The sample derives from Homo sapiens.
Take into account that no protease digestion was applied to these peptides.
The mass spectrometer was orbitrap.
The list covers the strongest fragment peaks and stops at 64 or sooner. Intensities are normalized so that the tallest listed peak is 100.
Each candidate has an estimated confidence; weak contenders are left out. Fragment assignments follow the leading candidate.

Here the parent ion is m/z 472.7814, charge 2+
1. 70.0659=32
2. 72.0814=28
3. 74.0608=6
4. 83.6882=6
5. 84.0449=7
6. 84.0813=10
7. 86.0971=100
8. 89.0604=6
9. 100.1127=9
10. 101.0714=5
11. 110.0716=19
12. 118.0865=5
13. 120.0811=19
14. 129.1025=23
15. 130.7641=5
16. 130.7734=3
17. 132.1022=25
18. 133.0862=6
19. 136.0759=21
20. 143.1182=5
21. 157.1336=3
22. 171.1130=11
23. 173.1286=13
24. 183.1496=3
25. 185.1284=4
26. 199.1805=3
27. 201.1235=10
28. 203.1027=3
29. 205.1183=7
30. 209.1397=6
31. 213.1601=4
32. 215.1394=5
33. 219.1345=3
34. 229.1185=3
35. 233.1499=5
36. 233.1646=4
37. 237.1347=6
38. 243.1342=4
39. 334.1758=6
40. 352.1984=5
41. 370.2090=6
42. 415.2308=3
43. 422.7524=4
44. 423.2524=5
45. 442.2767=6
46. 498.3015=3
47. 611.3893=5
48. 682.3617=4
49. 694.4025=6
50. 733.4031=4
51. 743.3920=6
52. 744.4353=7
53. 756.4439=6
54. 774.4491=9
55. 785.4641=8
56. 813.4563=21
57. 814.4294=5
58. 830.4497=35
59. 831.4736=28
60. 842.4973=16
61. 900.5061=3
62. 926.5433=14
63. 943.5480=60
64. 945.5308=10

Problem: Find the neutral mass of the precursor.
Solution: (m/z − 1.00728) × 2 = 943.548 Da.

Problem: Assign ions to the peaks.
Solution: 132.10 is y(1), 233.15 is y(2), 370.21 is y(3), 498.30 is y(4), 611.39 is y(5), 774.45 is y(6), 831.47 is y(7), 171.11 is b(2), 334.18 is b(3), 813.46 is b(7), 215.14 is y(2)-H2O, 352.20 is y(3)-H2O, 756.44 is y(6)-H2O, 694.40 is b(6)-H2O, 143.12 is a(2), 785.46 is a(7), 74.06 is imm(T), 84.08 is imm(K-NH3), 86.10 is imm(L/I), 110.07 is imm(H), 136.08 is imm(Y)

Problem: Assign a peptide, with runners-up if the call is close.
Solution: LGYLKHTL - very high

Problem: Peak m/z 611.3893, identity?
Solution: The peak at m/z 611.3893 is assigned to y(5), which represents the last 5 residues (LKHTL), charge 1+.

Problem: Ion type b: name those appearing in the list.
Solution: b2, b3 and b7.